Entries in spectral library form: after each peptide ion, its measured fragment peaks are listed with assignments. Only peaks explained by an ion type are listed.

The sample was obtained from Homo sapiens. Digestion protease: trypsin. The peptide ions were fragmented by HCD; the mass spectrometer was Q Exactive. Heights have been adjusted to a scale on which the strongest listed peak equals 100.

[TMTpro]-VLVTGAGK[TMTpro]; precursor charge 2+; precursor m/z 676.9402
```text
peak 173.128 8 (internal VT-CO)
peak 201.123 9 (internal VT)
peak 305.214 66 (intact tag)
peak 376.287 41 (a1)
peak 404.282 100 (b1)
peak 451.319 63 (y1)
peak 489.371 6 (a2)
peak 508.341 30 (y2)
peak 517.366 67 (b2)
peak 579.378 21 (y3)
peak 588.439 9 (a3)
peak 616.434 37 (b3)
peak 636.399 27 (y4)
peak 717.481 14 (b4)
peak 737.446 40 (y5)
peak 774.503 12 (b5)
peak 836.514 19 (y6)
peak 845.540 9 (b6)
peak 949.598 20 (y7)
```
Estimated probability: 0.99

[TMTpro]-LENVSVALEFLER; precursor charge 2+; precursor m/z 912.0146
```text
peak 102.055 11 (imm. E)
peak 112.087 19 (imm. R-NH3)
peak 120.081 41 (imm. F)
peak 157.134 9 (internal AL-CO)
peak 158.092 25 (y1-NH3)
peak 175.119 100 (y1)
peak 185.128 14 (internal AL)
peak 243.134 20 (internal LE)
peak 244.093 10 (internal EN)
peak 258.146 10 (internal SVA)
peak 287.135 18 (y2-NH3)
peak 304.162 10 (y2)
peak 305.214 41 (intact tag)
peak 314.171 13 (internal ALE)
peak 390.303 43 (a1)
peak 418.298 63 (b1)
peak 519.346 11 (a2)
peak 547.287 14 (y4-NH3)
peak 547.339 26 (b2)
peak 564.313 81 (y4)
peak 661.384 44 (b3)
peak 693.354 13 (y5)
peak 732.456 13 (a4)
peak 760.453 24 (b4)
peak 806.444 9 (y6)
peak 829.471 28 (b5-H2O)
peak 847.486 24 (b5)
peak 877.478 26 (y7)
peak 928.538 15 (b6-H2O)
peak 946.550 15 (b6)
peak 976.542 15 (y8)
peak 1017.587 20 (b7)
peak 1063.578 33 (y9)
peak 1130.663 9 (b8)
peak 1162.641 23 (y10)
peak 1259.677 15 (y11-NH3)
peak 1276.683 45 (y11)
peak 1387.725 9 (y12-H2O)
peak 1388.715 11 (y12-NH3)
peak 1405.729 46 (y12)
```
Estimated probability: 0.99

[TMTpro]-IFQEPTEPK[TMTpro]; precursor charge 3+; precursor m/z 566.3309
```text
peak 101.071 11 (imm. Q)
peak 102.055 21 (imm. E)
peak 120.081 34 (imm. F)
peak 171.113 17 (internal PT-CO)
peak 181.097 38 (internal PT-H2O)
peak 199.108 12 (internal PT)
peak 203.102 3 (internal TE-CO)
peak 213.087 6 (internal TE-H2O)
peak 231.097 4 (internal TE)
peak 258.108 3 (internal QE)
peak 274.690 25 (y2²⁺)
peak 276.134 4 (internal FQ)
peak 305.214 23 (intact tag)
peak 310.139 14 (internal EPT-H2O)
peak 328.149 5 (internal EPT)
peak 390.303 27 (a1)
peak 418.298 85 (b1)
peak 451.320 47 (y1)
peak 537.372 6 (a2)
peak 548.372 100 (y2)
peak 659.404 9 (y3-H2O)
peak 665.430 9 (a3)
peak 677.415 4 (y3)
peak 693.425 40 (b3)
peak 778.466 6 (y4)
peak 794.473 12 (a4)
peak 805.443 3 (b4-NH3)
peak 822.467 38 (b4)
peak 875.514 4 (y5)
```
Estimated probability: 0.99

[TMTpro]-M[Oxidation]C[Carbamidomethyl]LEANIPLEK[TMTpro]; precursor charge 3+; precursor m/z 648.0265
```text
peak 102.055 14 (imm. E)
peak 183.149 53 (internal IP-CO)
peak 186.087 10 (internal AN)
peak 200.139 9 (internal NI-CO)
peak 211.144 20 (internal IP)
peak 228.134 42 (internal NI)
peak 243.134 6 (internal LE)
peak 305.214 23 (intact tag)
peak 395.753 19 (y4²⁺)
peak 451.320 69 (y1)
peak 452.249 37 (b1)
peak 548.282 11 (b2-CH4SO)
peak 562.351 11 (y2-H2O)
peak 580.362 73 (y2)
peak 612.280 69 (b2)
peak 661.365 13 (b3-CH4SO)
peak 693.447 34 (y3)
peak 697.368 9 (a3)
peak 725.365 23 (b3)
peak 790.409 18 (b4-CH4SO)
peak 790.497 100 (y4)
peak 854.406 32 (b4)
peak 861.444 13 (b5-CH4SO)
peak 925.443 18 (b5)
peak 975.489 34 (b6-CH4SO)
peak 1011.489 6 (a6)
peak 1039.487 35 (b6)
```
Estimated probability: 0.99

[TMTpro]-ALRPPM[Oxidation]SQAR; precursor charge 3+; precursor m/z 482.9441
```text
peak 101.072 22 (imm. Q)
peak 112.087 29 (imm. R-NH3)
peak 158.093 24 (y1-NH3)
peak 175.119 100 (y1)
peak 229.129 11 (y2-NH3)
peak 305.214 32 (intact tag)
peak 323.224 15 (b3²⁺)
peak 374.215 18 (y3)
peak 376.252 24 (b1)
peak 461.247 15 (y4)
peak 461.612 37 (prec-CH4SO³⁺)
peak 489.338 10 (b2)
peak 544.286 10 (y5-CH4SO)
peak 628.411 20 (b3-NH3)
peak 641.338 27 (y6-CH4SO)
peak 738.391 71 (y7-CH4SO)
```
Estimated probability: 0.99